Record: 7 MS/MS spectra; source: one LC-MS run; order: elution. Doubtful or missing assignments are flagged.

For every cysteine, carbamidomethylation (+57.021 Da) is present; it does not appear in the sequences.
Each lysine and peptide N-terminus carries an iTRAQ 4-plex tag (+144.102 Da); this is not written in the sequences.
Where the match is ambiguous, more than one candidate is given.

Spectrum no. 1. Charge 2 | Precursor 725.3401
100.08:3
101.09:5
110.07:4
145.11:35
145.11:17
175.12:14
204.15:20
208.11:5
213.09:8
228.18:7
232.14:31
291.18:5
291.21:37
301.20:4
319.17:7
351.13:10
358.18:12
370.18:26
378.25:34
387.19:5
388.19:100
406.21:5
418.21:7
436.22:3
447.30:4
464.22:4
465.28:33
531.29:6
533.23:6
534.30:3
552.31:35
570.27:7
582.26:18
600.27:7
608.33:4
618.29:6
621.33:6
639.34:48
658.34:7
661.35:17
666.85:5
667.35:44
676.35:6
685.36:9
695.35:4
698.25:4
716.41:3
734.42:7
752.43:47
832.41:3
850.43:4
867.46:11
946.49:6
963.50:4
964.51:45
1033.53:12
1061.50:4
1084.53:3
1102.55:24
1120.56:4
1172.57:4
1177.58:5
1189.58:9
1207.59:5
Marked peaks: 291.21 y1, 378.25 y2, 465.28 y3, 552.31 y4, 639.34 y5, 752.43 y6, 867.46 y7, 964.51 y8, 232.14 b1, 319.17 b2, 698.25 b5, 534.30 y4-H2O, 621.33 y5-H2O, 734.42 y6-H2O, 850.43 y7-NH3, 946.49 y8-H2O, 1033.53 y9-H3PO4, 1120.56 y10-H3PO4, 388.19 b3-H3PO4, 600.27 b5-H3PO4, 204.15 a1, 291.18 a2, 676.35 p-H3PO4^2+, 213.09 internal PD, 145.11 whole tag
Top candidate: SSS(ph)PDLSSSSK (confidence 0.99)
From protein: Protein furry homolog (Fry, E9Q8I9)

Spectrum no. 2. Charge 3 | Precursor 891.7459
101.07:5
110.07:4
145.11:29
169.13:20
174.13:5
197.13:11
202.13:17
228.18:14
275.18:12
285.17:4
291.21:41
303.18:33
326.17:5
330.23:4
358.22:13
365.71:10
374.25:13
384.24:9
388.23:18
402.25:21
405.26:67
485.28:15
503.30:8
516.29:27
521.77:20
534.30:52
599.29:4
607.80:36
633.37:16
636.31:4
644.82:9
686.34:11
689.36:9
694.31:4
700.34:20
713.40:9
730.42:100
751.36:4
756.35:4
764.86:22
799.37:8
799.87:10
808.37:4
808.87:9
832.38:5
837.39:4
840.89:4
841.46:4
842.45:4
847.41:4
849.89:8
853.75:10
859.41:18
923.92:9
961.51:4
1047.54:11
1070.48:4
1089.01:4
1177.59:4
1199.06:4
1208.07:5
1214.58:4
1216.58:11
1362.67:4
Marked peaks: 291.21 y1, 405.26 y2, 534.30 y3, 633.37 y4, 730.42 y5, 365.71 y5^2+, 1047.54 y8, 202.13 b1, 303.18 b2, 402.25 b3, 503.30 b4, 689.36 b6, 388.23 y2-NH3, 516.29 y3-H2O, 713.40 y5-NH3, 841.46 y6-H2O, 285.17 b2-H2O, 384.24 b3-H2O, 485.28 b4-H2O, 521.77 b9-H3PO4^2+, 1214.58 b11-H3PO4, 607.80 b11-H3PO4^2+, 636.31 b12-H3PO4^2+, 700.34 b13-H3PO4^2+, 764.86 b14-H3PO4^2+, 808.37 b15-H3PO4^2+, 174.13 a1, 275.18 a2, 374.25 a3, 169.13 internal PV-CO, 197.13 internal PV, 326.17 internal EPV, 101.07 Q immonium, 145.11 whole tag, 842.45 y6-H2O isotope
Top candidate: GTVTGERQS(ph)GDGQESTEPVENK (confidence 0.99)
From protein: Protein CASC3 (Casc3, Q8K3W3)

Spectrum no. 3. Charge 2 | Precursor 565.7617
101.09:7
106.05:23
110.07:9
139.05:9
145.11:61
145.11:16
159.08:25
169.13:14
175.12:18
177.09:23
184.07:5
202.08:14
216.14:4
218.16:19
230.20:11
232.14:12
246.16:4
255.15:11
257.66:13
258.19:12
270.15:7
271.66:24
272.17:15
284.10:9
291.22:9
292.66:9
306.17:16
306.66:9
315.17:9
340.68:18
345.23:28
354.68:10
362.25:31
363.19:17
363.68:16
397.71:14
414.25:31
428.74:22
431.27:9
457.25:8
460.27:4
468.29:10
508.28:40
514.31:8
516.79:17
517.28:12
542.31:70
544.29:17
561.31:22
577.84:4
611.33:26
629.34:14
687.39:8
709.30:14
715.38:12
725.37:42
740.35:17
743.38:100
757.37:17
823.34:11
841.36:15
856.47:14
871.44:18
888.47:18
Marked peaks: 106.05 y1, 177.09 y2, 232.14 b1, 345.23 b2, 841.36 b6, 159.08 y2-H2O, 414.25 b3-H3PO4, 542.31 b4-H3PO4, 629.34 b5-H3PO4, 709.30 b5-H2O, 743.38 b6-H3PO4, 823.34 b6-H2O, 856.47 b7-H3PO4, 145.11 whole tag
Top candidate: SLS(ph)QSNLAS (confidence 0.99)
From protein: Adenylate cyclase type 2 (Adcy2, Q80TL1)

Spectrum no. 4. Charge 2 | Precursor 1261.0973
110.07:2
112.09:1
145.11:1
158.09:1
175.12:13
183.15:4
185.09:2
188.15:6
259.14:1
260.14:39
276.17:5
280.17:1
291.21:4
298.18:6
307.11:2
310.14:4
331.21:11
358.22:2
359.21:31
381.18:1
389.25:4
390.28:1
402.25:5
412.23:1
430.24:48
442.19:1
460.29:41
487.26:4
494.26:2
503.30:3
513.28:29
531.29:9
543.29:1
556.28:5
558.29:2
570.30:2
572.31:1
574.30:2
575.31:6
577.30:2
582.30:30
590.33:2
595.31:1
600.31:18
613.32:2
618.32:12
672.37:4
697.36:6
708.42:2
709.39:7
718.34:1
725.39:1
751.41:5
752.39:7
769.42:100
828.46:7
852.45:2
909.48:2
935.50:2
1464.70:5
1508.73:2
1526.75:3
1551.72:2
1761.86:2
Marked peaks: 175.12 y1, 276.17 y2, 389.25 y3, 460.29 y4, 575.31 y5, 672.37 y6, 769.42 y7, 260.14 b1, 359.21 b2, 430.24 b3, 531.29 b4, 618.32 b5, 828.46 b7, 158.09 y1-NH3, 259.14 y2-NH3, 558.29 y5-NH3, 751.41 y7-H2O, 752.39 y7-NH3, 852.45 y8-H3PO4, 1508.73 y14-H3PO4, 412.23 b3-H2O, 513.28 b4-H2O, 600.31 b5-H2O, 697.36 b6-H2O, 331.21 a2, 402.25 a3, 503.30 a4, 590.33 a5, 185.09 internal SP, 280.17 internal SPI-H2O, 298.18 internal SPI, 310.14 internal PPD, 381.18 internal PPDA, 442.19 internal PTEN, 494.26 internal PPDAL, 595.31 internal PPDALT, 112.09 R-NH3 immonium, 145.11 whole tag
Top candidate: DVATSPISPTENNTT(ph)PPDALTR (confidence 0.90)
From protein: Serine/threonine-protein kinase PAK 1 (Pak1, O88643)

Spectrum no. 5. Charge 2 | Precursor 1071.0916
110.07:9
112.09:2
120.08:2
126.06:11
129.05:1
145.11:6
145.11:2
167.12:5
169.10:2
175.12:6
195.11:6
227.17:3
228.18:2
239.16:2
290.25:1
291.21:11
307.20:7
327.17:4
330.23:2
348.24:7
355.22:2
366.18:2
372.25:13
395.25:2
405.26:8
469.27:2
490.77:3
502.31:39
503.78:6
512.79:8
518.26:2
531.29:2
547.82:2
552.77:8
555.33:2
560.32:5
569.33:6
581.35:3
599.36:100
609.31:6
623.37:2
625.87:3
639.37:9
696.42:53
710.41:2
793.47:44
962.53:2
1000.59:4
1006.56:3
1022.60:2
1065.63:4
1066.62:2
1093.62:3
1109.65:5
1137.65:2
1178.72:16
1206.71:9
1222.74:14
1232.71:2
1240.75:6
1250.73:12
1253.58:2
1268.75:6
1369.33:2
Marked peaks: 291.21 y1, 348.24 y2, 405.26 y3, 502.31 y4, 599.36 y5, 696.42 y6, 793.47 y7, 372.25 b2, 518.26 b9^2+, 330.23 y2-H2O, 355.22 b2-NH3, 639.37 b5-H3PO4, 710.41 b6-H3PO4, 469.27 b9-H3PO4^2+, 512.79 b10-H3PO4^2+, 552.77 b10-H2O^2+, 1137.65 b11-H3PO4, 569.33 b11-H3PO4^2+, 609.31 b11-H2O^2+, 1250.73 b12-H3PO4, 625.87 b12-H3PO4^2+, 167.12 internal PP-CO, 195.11 internal PP, 227.17 internal LL, 112.09 R-NH3 immonium, 145.11 whole tag
Top candidate: ARPTS(ph)AGGLSLLPPPPGGK (confidence 0.60) / ARPT(ph)SAGGLSLLPPPPGGK (confidence 0.35) / ARPTSAGGLS(ph)LLPPPPGGK (confidence 0.05)
The doubt is over which residue is modified.
From protein: Adaptin ear-binding coat-associated protein 2 (Necap2, Q9D1J1)

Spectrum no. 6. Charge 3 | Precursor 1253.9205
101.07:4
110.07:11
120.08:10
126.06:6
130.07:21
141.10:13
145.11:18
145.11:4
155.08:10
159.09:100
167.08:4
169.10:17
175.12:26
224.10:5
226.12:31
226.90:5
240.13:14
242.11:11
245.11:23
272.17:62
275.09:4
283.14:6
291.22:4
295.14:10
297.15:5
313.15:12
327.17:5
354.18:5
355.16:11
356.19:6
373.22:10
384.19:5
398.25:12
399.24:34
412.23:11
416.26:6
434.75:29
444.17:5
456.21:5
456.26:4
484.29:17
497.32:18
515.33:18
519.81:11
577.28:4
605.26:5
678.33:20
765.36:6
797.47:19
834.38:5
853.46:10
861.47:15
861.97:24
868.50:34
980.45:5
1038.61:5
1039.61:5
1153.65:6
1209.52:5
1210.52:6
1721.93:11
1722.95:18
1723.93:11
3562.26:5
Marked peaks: 175.12 y1, 272.17 y2, 373.22 b2, 577.28 b4, 678.33 b5, 765.36 b6, 980.45 b8, 1209.52 b10, 412.23 y4-H3PO4, 1039.61 y8-H3PO4, 1153.65 y9-H3PO4, 1721.93 y14-H3PO4, 861.47 y14-H3PO4^2+, 456.26 b3-CH4SO, 834.38 b7-H2O, 355.16 internal PQE, 356.19 internal LNQ, 444.17 internal NDVD, 456.21 internal PQET, 101.07 Q immonium, 159.09 W immonium, 145.11 whole tag, 861.97 y14-H3PO4^2+ isotope, 1210.52 b10 isotope, 1722.95 y14-H3PO4 isotope
Top candidate: VEM(ox)GTSSQNDVDMSWIPQETLNQINKAS(ph)PR (confidence 0.90)
From protein: Translocon-associated protein subunit alpha (Ssr1, Q9CY50)

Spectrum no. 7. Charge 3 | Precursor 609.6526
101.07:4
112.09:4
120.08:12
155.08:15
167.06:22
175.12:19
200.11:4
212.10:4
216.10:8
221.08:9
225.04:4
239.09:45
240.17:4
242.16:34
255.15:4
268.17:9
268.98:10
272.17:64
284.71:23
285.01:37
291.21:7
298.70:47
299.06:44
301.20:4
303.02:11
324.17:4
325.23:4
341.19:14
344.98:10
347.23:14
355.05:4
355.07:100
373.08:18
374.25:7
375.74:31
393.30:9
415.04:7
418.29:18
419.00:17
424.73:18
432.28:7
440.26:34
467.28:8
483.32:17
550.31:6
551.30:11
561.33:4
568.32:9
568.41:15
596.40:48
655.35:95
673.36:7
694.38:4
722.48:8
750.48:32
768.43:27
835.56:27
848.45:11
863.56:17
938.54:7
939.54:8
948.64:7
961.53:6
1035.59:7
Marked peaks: 175.12 y1, 272.17 y2, 694.38 b4, 848.45 b6, 424.73 b6^2+, 961.53 b7, 255.15 y2-NH3, 341.19 y3-H3PO4, 440.26 y4-H3PO4, 568.32 y5-H3PO4, 655.35 y6-H3PO4, 768.43 y7-H3PO4, 938.54 y9-H3PO4, 1035.59 y10-H3PO4, 483.32 b3-H3PO4, 242.16 b3-H3PO4^2+, 596.40 b4-H3PO4, 298.70 b4-H3PO4^2+, 347.23 b5-H3PO4^2+, 750.48 b6-H3PO4, 375.74 b6-H3PO4^2+, 863.56 b7-H3PO4, 432.28 b7-H3PO4^2+, 155.08 internal PG, 216.10 internal SQ, 268.17 internal LPG, 101.07 Q immonium, 112.09 R-NH3 immonium, 939.54 y9-H3PO4 isotope
Top candidate: RLS(ph)LPGLLSQVS(ph)PR (confidence 0.99)
From protein: Alsin (Als2, Q920R0)

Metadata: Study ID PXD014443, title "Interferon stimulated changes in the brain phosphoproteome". Derived from Mus musculus. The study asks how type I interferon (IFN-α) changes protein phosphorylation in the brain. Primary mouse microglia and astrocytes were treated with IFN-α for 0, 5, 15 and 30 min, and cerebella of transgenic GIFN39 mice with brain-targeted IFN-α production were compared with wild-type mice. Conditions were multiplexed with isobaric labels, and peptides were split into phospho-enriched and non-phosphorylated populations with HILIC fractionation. The sample: material: primary astrocytes; extract: singly phosphorylated peptides; fraction: 2. Protein cleavage by trypsin. Mass spectrometer: Q Exactive.